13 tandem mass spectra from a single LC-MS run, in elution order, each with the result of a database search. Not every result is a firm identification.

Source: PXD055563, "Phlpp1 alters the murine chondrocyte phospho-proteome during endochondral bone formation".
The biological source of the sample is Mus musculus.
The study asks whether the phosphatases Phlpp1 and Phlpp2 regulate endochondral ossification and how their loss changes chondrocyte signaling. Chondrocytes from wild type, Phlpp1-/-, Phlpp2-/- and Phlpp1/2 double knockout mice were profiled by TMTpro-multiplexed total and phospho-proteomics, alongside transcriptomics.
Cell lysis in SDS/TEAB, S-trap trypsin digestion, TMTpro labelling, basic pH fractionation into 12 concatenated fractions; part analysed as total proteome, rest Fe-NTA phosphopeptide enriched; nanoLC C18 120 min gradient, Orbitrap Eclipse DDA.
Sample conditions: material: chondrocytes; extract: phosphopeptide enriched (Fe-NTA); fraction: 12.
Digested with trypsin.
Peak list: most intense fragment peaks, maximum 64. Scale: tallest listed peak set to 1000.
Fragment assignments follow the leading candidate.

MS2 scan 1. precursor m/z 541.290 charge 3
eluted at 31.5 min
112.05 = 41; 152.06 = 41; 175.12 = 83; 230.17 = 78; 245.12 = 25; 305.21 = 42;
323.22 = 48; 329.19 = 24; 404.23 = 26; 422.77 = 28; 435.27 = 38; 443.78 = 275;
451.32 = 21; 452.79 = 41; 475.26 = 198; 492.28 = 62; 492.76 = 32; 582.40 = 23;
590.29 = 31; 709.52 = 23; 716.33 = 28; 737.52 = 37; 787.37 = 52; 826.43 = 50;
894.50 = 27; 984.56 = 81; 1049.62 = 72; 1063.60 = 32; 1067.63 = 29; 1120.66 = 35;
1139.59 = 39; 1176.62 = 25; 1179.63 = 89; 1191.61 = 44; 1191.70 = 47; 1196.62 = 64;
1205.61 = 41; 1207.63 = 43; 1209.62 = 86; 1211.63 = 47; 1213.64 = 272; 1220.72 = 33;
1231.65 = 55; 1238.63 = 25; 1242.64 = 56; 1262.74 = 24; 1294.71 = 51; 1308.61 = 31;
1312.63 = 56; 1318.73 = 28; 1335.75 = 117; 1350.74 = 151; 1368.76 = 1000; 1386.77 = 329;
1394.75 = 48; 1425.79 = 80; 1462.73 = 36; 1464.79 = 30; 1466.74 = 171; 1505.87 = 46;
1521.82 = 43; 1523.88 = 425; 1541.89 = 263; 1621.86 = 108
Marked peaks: [(175.12, "y1"), (245.12, "y2-NH3"), (305.21, "cleaved tag"), (404.23, "y4"), (475.26, "y5"), (590.29, "y6"), (709.52, "a1"), (716.33, "y8-H3PO4"), (737.52, "b1"), (787.37, "y9-H3PO4"), (1049.62, "b5-H3PO4"), (1120.66, "b6-H3PO4"), (1191.70, "b7-H3PO4"), (1262.74, "b8-H3PO4"), (1621.86, "prec")]
Best match: (tmtpro)-K(tmtpro)AGS(ph)DAAASR (probable)

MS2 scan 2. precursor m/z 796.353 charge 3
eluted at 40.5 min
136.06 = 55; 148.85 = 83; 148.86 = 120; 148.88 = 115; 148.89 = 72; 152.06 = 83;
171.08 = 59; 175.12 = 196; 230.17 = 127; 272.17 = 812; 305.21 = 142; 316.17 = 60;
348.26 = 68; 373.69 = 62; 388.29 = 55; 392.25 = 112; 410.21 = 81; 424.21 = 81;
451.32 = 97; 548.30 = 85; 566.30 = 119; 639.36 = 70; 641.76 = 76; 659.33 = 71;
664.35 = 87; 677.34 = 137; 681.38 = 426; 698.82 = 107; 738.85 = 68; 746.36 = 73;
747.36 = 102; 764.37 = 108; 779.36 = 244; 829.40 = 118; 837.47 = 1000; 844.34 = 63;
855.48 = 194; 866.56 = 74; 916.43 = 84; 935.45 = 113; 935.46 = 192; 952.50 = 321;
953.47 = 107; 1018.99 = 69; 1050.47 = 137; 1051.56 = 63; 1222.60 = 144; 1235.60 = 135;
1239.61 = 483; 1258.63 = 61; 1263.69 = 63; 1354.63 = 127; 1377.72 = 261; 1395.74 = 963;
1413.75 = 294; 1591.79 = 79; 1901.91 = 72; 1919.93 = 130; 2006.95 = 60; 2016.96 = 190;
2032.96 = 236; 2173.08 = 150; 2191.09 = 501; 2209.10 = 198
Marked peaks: [(175.12, "y1"), (272.17, "y2"), (305.21, "cleaved tag"), (392.25, "b1"), (548.30, "b3-H2O"), (677.34, "b4-H2O"), (681.38, "y6-H3PO4"), (764.37, "b5-H3PO4"), (779.36, "y6"), (837.47, "y8-H3PO4"), (844.34, "b5-H2O"), (935.45, "y8"), (952.50, "y9-H3PO4"), (1050.47, "y9"), (1051.56, "y10-H3PO4"), (1354.63, "b11-H3PO4")]
Best match: (tmtpro)-SSSES(ph)TSSTVN(deam)GVPS(ph)RSPR (probable)

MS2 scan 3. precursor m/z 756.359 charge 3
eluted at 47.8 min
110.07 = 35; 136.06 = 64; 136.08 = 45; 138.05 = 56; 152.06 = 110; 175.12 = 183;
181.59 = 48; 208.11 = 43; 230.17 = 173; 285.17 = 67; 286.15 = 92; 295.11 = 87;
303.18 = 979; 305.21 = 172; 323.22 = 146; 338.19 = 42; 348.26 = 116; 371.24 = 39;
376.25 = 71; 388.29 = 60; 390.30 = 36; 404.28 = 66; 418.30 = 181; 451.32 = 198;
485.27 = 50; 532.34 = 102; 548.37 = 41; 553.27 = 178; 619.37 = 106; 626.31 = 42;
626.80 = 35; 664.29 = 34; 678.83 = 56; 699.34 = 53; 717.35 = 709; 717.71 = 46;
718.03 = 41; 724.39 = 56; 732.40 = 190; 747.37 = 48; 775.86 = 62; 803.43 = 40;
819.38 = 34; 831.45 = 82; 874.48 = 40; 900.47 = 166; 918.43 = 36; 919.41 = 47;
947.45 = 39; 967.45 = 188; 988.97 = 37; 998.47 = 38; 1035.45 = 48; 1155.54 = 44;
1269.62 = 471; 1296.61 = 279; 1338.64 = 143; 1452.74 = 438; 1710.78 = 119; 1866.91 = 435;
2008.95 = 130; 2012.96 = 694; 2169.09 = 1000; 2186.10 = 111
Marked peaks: [(175.12, "y1"), (285.17, "y2-H2O"), (286.15, "y2-NH3"), (303.18, "y2"), (305.21, "cleaved tag"), (390.30, "a1"), (418.30, "b1"), (532.34, "b2"), (553.27, "internal PPRSD"), (619.37, "b3"), (626.31, "y11-H2O²⁺"), (626.80, "y11-NH3²⁺"), (699.34, "y6-H2O"), (717.35, "y6"), (775.86, "b11²⁺"), (819.38, "y15-H3PO4²⁺"), (831.45, "b5"), (900.47, "b6-H3PO4"), (919.41, "y8"), (1155.54, "y10-NH3"), (1269.62, "y11"), (1338.64, "y12-H3PO4"), (1452.74, "b11-H3PO4"), (1866.91, "b15-H3PO4")]
Best match: (tmtpro)-LNSPDS(ph)PPRSDPTTDQR (confident)

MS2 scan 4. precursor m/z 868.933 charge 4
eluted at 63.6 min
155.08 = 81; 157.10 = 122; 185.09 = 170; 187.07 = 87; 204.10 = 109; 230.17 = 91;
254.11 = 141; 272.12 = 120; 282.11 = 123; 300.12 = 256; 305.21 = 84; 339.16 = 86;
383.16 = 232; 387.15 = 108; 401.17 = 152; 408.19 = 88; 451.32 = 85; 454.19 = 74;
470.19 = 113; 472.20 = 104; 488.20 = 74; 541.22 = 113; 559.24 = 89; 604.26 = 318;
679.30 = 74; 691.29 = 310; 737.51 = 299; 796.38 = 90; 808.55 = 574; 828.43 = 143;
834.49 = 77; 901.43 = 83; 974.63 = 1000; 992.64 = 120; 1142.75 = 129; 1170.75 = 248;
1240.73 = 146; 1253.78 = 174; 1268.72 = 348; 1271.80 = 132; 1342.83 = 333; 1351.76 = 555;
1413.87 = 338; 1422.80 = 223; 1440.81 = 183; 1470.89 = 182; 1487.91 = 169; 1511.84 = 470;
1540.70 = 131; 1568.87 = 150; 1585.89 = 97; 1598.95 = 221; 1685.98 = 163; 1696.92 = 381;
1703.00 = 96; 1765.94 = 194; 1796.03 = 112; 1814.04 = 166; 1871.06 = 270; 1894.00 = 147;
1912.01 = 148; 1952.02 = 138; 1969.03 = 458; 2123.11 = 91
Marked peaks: [(155.08, "internal GP"), (157.10, "internal PS-CO"), (185.09, "internal PS"), (187.07, "y2-NH3"), (204.10, "y2"), (282.11, "internal PSD-H2O"), (300.12, "internal PSD"), (305.21, "cleaved tag"), (339.16, "internal PGPS"), (387.15, "internal SPSD"), (401.17, "internal PSDT"), (472.20, "internal PSDTA"), (604.26, "y6"), (691.29, "y7"), (737.51, "b1"), (808.55, "b2"), (974.63, "b4-H3PO4"), (1170.75, "b6-H3PO4"), (1240.73, "a6"), (1268.72, "b6"), (1271.80, "b7-H3PO4"), (1342.83, "b8-H3PO4"), (1351.76, "b7-H2O"), (1413.87, "b9-H3PO4"), (1422.80, "b8-H2O"), (1440.81, "b8"), (1470.89, "b10-H3PO4"), (1511.84, "b9"), (1568.87, "b10"), (1598.95, "b11-H3PO4"), (1685.98, "b12-H3PO4"), (1696.92, "b11"), (1765.94, "b12-H2O"), (1814.04, "b13-H3PO4"), (1871.06, "b14-H3PO4"), (1894.00, "b13-H2O"), (1912.01, "b13"), (1952.02, "b14-NH3"), (1969.03, "b14"), (2123.11, "b16")]
Best match: (tmtpro)-K(tmtpro)APS(ph)PVTAAGQSQGPGPSSSTTVSPSDTAN (confident)

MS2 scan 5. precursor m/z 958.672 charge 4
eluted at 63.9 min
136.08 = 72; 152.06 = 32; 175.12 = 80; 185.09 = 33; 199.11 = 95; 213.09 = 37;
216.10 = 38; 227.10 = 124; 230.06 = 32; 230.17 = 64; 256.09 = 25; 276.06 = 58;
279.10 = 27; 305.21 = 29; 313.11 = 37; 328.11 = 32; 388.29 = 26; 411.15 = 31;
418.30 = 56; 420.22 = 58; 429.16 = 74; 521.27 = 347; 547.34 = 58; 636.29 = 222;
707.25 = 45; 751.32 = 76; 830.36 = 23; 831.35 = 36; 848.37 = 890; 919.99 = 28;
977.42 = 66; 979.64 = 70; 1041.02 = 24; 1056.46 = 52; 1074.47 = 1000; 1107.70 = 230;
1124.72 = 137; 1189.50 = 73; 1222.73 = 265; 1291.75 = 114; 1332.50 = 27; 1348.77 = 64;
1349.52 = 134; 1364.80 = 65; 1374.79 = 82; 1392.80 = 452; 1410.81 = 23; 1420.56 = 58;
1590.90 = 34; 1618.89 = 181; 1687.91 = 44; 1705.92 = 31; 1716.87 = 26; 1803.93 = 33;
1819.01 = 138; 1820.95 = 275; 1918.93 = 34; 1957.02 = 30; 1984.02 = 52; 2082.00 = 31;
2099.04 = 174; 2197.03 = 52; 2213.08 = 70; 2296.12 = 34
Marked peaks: [(136.08, "imm. Y"), (175.12, "y1"), (185.09, "internal DP-CO"), (199.11, "internal TP"), (213.09, "internal DP"), (216.10, "internal NT"), (227.10, "internal PE"), (276.06, "internal C(cam)D"), (279.10, "internal DY"), (305.21, "cleaved tag"), (328.11, "internal PDD"), (418.30, "b1"), (420.22, "y4"), (429.16, "internal PESD"), (521.27, "y5"), (547.34, "b2"), (636.29, "y6"), (707.25, "internal PESDYD"), (751.32, "y7"), (830.36, "y8-H2O"), (831.35, "y8-NH3"), (848.37, "y8"), (977.42, "y9"), (979.64, "b3"), (1056.46, "y10-H2O"), (1074.47, "y10"), (1107.70, "b4"), (1189.50, "y11"), (1222.73, "b5"), (1291.75, "b6-H3PO4"), (1332.50, "y12-NH3"), (1349.52, "y12"), (1392.80, "b7-H3PO4"), (1420.56, "y13"), (1618.89, "b9-H3PO4"), (1705.92, "b10-H3PO4"), (1716.87, "b9"), (1820.95, "b11-H3PO4"), (1918.93, "b11"), (1984.02, "b12-H3PO4"), (2082.00, "b12"), (2099.04, "b13-H3PO4"), (2197.03, "b13"), (2213.08, "b14-H3PO4")]
Best match: (tmtpro)-LEK(tmtpro)QN(deam)S(ph)TPESDYDNTAC(cam)DPEPDDTGSTR (probable)

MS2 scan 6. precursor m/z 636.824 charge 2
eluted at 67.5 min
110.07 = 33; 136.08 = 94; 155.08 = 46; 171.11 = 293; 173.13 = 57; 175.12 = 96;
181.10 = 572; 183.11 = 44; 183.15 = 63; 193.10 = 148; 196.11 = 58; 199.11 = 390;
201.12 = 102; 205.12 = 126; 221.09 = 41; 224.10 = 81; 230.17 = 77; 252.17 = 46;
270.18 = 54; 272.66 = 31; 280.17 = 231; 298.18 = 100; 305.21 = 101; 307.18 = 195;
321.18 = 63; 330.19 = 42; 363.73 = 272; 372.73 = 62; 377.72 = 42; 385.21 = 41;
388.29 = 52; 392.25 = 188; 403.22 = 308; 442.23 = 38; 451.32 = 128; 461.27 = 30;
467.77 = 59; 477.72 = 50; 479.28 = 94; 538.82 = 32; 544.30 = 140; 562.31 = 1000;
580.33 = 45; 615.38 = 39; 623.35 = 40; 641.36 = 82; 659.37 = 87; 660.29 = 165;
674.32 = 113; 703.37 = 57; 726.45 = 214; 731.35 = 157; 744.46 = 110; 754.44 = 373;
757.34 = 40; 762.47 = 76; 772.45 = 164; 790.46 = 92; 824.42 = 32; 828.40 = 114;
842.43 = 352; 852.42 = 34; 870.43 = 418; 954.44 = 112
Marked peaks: [(205.12, "y2"), (280.17, "internal PTV-H2O"), (298.18, "internal PTV"), (305.21, "cleaved tag"), (385.21, "y4-H2O"), (392.25, "b1"), (403.22, "y4"), (461.27, "b2-H2O"), (479.28, "b2"), (562.31, "b3-H3PO4"), (659.37, "b4-H3PO4"), (660.29, "b3"), (757.34, "b4"), (772.45, "b5-H3PO4"), (842.43, "a5"), (852.42, "b5-H2O"), (870.43, "b5")]
Best match: (tmtpro)-SST(ph)PLPTVS (confident)

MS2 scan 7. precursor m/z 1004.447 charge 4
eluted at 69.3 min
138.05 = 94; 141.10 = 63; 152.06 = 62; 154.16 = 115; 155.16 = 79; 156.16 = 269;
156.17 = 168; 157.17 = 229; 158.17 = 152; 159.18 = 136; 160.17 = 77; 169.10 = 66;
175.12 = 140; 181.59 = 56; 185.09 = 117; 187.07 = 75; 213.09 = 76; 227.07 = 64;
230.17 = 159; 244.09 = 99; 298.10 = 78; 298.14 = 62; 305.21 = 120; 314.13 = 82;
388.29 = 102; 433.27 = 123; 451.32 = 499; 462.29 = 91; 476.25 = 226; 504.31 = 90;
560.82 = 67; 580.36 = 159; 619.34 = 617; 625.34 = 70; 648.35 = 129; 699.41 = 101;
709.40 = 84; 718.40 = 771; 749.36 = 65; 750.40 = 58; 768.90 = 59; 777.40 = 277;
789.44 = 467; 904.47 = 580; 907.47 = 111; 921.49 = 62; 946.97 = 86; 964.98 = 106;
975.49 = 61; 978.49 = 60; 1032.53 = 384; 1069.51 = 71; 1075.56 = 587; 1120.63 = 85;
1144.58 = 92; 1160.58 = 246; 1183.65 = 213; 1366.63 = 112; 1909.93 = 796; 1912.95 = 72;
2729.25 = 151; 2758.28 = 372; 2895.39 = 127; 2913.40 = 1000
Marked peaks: [(298.14, "internal PAE"), (305.21, "cleaved tag"), (433.27, "b1"), (451.32, "y1"), (504.31, "b2"), (580.36, "y2"), (619.34, "b3"), (709.40, "y3"), (718.40, "b4"), (789.44, "b5"), (904.47, "b6"), (907.47, "y5-H3PO4"), (1032.53, "b7"), (1075.56, "y7-H3PO4"), (1160.58, "b8")]
Best match: (tmtpro)-QADVADQQTTELPAENGETENQS(ph)PAS(ph)EEEK(tmtpro) selected as M+1 (possible); (tmtpro)-QADVADQQTT(ph)ELPAENGETENQSPAS(ph)EEEK(tmtpro) selected as M+1 (unlikely); (tmtpro)-QADVADQQT(ph)TELPAENGETENQSPAS(ph)EEEK(tmtpro) selected as M+1 (unlikely); (tmtpro)-QADVADQQTTELPAENGET(ph)ENQSPAS(ph)EEEK(tmtpro) selected as M+1 (unlikely)
The fragments leave the site open.

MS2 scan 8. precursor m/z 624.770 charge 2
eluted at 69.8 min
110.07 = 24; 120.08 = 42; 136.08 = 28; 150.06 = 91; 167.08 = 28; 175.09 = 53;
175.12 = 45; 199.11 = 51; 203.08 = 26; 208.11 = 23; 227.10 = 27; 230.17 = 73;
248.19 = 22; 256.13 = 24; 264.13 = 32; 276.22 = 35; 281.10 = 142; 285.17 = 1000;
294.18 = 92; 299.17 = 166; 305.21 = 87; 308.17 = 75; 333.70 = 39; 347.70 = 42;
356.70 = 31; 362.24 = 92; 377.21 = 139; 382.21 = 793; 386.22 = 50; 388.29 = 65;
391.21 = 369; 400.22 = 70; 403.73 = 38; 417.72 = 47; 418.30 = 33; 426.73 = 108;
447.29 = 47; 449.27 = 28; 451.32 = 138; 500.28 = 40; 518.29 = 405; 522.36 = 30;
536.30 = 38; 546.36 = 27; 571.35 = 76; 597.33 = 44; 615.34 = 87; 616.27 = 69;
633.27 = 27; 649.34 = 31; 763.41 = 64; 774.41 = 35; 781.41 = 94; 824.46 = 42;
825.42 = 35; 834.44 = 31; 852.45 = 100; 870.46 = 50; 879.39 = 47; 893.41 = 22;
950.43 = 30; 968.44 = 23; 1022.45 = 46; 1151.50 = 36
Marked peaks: [(150.06, "y1"), (281.10, "y2"), (305.21, "cleaved tag"), (362.24, "b1"), (449.27, "b2"), (518.29, "b3-H3PO4"), (615.34, "b4-H3PO4"), (616.27, "b3"), (633.27, "y6"), (870.46, "b7-H3PO4"), (879.39, "b6-H2O"), (950.43, "b7-H2O"), (968.44, "b7")]
Best match: (tmtpro)-GSS(ph)PPSAMM (confident)

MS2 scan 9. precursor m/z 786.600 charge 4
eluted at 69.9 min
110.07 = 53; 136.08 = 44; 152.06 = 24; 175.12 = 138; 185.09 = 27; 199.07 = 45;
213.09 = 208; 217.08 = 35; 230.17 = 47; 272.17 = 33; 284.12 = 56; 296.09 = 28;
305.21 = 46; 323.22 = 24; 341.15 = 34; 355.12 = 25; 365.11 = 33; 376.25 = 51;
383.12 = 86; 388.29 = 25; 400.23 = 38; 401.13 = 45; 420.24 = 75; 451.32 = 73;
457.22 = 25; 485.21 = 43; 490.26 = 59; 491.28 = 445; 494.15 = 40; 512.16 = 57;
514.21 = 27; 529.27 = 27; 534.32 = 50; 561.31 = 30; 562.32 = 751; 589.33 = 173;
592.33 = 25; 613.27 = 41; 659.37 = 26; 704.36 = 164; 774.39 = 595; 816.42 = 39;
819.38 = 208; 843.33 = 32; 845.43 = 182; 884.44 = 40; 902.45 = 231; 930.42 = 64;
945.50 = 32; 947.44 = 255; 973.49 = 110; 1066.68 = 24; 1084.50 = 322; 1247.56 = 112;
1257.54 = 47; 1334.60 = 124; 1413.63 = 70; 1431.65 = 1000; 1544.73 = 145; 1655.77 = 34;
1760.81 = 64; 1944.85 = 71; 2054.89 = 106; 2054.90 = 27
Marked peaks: [(110.07, "imm. H"), (136.08, "imm. Y"), (175.12, "y1"), (185.09, "internal PS"), (199.07, "internal SE-H2O"), (213.09, "internal PD"), (217.08, "internal SE"), (284.12, "internal DAP"), (305.21, "cleaved tag"), (341.15, "internal PDAG"), (376.25, "b1"), (490.26, "y4"), (491.28, "b2"), (534.32, "a3"), (562.32, "b3"), (589.33, "y5"), (659.37, "b4"), (704.36, "y6"), (774.39, "b5"), (819.38, "y7"), (845.43, "b6"), (884.44, "b7-H2O"), (902.45, "b7"), (930.42, "y8-NH3"), (945.50, "a8"), (947.44, "y8"), (973.49, "b8"), (1084.50, "y9")]
Best match: (tmtpro)-ADAPDAGAQSDSELPSY(ph)HQN(deam)DVSLDR (probable)

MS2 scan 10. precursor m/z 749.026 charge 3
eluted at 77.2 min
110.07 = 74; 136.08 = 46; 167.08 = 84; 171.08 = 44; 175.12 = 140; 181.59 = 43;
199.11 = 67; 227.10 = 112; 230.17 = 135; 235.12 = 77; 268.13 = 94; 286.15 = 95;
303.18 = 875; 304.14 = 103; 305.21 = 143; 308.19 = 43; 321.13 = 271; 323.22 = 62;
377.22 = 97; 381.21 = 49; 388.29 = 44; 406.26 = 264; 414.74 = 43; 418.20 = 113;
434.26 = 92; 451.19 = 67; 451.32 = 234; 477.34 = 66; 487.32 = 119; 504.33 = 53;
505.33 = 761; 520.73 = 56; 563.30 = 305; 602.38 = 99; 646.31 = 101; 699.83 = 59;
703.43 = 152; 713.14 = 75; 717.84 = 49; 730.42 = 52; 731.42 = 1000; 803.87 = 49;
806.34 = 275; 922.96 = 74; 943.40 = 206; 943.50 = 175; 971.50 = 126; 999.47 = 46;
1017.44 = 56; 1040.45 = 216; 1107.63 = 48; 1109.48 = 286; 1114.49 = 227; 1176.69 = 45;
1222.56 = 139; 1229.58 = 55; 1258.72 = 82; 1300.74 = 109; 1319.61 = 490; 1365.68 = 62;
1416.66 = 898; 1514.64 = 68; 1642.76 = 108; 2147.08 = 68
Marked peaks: [(110.07, "imm. H"), (175.12, "y1"), (199.11, "internal PE-CO"), (227.10, "internal PE"), (235.12, "internal PH"), (286.15, "y2-NH3"), (303.18, "y2"), (305.21, "cleaved tag"), (308.19, "internal PPL"), (406.26, "b1"), (418.20, "y3"), (477.34, "a2"), (487.32, "b2-H2O"), (505.33, "b2"), (520.73, "y8²⁺"), (602.38, "b3"), (646.31, "y5"), (703.43, "a4"), (731.42, "b4"), (806.34, "y6"), (922.96, "b14-H3PO4²⁺"), (943.40, "y7"), (1040.45, "y8"), (1107.63, "b8-H3PO4"), (1109.48, "y9-H3PO4"), (1222.56, "y10-H3PO4"), (1319.61, "y11-H3PO4"), (1416.66, "y12-H3PO4"), (1514.64, "y12"), (1642.76, "y14-H3PO4")]
Best match: (tmtpro)-TVPEPPLS(ph)PHC(cam)LDDQR (confident)

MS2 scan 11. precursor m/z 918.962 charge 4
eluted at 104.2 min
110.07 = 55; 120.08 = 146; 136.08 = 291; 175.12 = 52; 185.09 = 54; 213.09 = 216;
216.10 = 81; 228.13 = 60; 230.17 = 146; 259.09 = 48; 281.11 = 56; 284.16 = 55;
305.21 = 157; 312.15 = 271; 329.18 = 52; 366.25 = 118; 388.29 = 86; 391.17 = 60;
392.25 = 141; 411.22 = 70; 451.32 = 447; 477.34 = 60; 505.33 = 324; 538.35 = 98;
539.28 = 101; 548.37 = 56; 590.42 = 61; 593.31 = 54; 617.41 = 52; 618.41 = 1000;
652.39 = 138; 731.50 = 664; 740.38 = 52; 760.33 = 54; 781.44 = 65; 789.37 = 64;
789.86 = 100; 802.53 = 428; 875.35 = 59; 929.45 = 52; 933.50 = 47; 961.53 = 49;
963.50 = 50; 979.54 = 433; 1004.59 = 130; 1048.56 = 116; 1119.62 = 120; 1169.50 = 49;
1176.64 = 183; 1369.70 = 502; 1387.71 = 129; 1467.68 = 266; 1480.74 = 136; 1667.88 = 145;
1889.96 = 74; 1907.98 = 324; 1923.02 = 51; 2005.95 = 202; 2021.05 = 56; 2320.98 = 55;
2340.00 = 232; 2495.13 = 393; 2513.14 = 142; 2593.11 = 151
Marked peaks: [(110.07, "imm. H"), (136.08, "imm. Y"), (185.09, "internal PS"), (213.09, "internal PD"), (216.10, "internal TN"), (228.13, "internal NL"), (305.21, "cleaved tag"), (312.15, "internal PDV"), (329.18, "internal TNL"), (392.25, "b1"), (411.22, "internal PDVV"), (451.32, "y1"), (477.34, "a2"), (505.33, "b2"), (538.35, "y2"), (539.28, "internal PDVVQ"), (590.42, "a3"), (593.31, "y8-H3PO4²⁺"), (618.41, "b3"), (652.39, "y3"), (731.50, "b4"), (781.44, "y4"), (789.37, "y11-H2O²⁺"), (789.86, "y11-NH3²⁺"), (802.53, "b5"), (961.53, "y6-H2O"), (979.54, "y6"), (1004.59, "b7"), (1048.56, "y7-H3PO4"), (1119.62, "b8"), (1176.64, "b9"), (1369.70, "y10-H3PO4"), (1467.68, "y10"), (1667.88, "b13"), (1907.98, "y15-H3PO4"), (2005.95, "y15"), (2021.05, "y16-H3PO4")]
Best match: (tmtpro)-SLLLADSN(deam)GYTNLPDVVQPSHS(ph)PTENSK(tmtpro) (probable)

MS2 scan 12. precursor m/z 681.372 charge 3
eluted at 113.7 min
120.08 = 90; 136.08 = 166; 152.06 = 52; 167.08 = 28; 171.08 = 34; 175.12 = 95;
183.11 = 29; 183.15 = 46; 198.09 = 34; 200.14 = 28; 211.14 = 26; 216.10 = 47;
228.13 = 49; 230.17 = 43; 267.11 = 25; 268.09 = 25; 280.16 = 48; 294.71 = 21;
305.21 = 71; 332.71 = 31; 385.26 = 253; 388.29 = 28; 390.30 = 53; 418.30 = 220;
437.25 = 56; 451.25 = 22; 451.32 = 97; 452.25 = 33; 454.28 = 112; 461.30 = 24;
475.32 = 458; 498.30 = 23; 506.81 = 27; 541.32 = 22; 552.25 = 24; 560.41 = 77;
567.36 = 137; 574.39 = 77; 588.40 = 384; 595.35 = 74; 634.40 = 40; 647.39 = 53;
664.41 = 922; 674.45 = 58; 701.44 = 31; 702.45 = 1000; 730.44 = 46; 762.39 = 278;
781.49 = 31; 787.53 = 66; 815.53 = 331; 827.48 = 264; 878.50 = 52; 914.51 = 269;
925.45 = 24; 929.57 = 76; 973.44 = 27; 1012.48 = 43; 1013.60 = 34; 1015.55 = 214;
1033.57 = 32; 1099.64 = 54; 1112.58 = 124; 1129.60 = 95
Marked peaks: [(136.08, "imm. Y"), (175.12, "y1"), (183.15, "internal PL-CO"), (198.09, "internal NT-H2O"), (200.14, "internal LN-CO"), (211.14, "internal PL"), (216.10, "internal NT"), (228.13, "internal LN"), (305.21, "cleaved tag"), (332.71, "y6-H3PO4²⁺"), (385.26, "y3"), (390.30, "a1"), (418.30, "b1"), (454.28, "y4-H3PO4"), (475.32, "b2"), (552.25, "y4"), (560.41, "a3"), (567.36, "y5-H3PO4"), (588.40, "b3"), (664.41, "y6-H3PO4"), (674.45, "a4"), (702.45, "b4"), (762.39, "y6"), (787.53, "a5"), (815.53, "b5"), (827.48, "y7-H3PO4"), (914.51, "y8-H3PO4"), (925.45, "y7"), (929.57, "b6"), (1012.48, "y8"), (1015.55, "y9-H3PO4"), (1099.64, "b8-H2O"), (1129.60, "y10-H3PO4")]
Best match: (tmtpro)-LGLNLNTSYPLS(ph)PLR (confident)

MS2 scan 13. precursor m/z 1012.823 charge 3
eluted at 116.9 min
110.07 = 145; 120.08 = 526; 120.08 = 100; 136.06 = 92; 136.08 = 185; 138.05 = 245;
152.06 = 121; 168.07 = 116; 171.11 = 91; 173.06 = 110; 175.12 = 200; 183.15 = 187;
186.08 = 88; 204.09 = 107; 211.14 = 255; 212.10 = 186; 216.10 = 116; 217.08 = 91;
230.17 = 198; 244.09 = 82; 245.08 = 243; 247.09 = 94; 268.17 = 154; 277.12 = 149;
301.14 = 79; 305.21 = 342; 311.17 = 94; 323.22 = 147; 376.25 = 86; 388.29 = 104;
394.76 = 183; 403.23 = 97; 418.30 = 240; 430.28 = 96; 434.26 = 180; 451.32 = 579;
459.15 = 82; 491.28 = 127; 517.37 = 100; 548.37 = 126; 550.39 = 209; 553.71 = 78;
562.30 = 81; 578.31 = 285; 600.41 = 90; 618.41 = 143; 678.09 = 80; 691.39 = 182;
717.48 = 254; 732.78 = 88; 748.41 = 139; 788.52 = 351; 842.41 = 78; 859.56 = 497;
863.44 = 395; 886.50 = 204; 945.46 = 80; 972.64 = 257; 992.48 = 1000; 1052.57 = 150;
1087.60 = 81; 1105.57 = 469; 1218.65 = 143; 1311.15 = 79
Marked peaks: [(120.08, "imm. F"), (277.12, "y2-H2O"), (305.21, "cleaved tag"), (311.17, "internal PNV"), (418.30, "b1"), (517.37, "b2"), (600.41, "b3-H2O"), (618.41, "b3"), (717.48, "b4"), (788.52, "b5"), (859.56, "b6"), (972.64, "b7")]
Best match: (tmtpro)-IVTVAAISQDSNPAT(ph)PNVSTNM(ox)EEF selected as M+1 (unlikely); (tmtpro)-IVTVAAIS(ph)QDSNPATPNVSTNM(ox)EEF selected as M+1 (unlikely); (tmtpro)-IVTVAAISQDS(ph)NPATPNVSTNM(ox)EEF selected as M+1 (unlikely); (tmtpro)-IVTVAAISQDSNPATPNVS(ph)TNM(ox)EEF selected as M+1 (unlikely)
The fragments leave the site open.